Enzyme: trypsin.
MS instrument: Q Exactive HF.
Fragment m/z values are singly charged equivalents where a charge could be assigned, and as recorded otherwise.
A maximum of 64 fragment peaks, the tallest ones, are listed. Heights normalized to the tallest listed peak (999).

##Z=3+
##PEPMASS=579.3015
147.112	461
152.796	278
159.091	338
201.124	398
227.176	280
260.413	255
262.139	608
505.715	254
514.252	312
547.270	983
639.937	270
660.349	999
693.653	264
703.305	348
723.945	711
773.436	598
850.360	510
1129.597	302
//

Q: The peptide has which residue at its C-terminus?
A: K, that is, lysine.

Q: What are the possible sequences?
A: SKDEGWFLILGEVDK
Posterior probability: 99%

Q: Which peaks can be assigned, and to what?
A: y1 = 147.112; y2 = 262.139; y5 = 547.270; y6 = 660.349; y7 = 773.436; b6 = 703.305; LI internal = 227.176; Imm-W = 159.091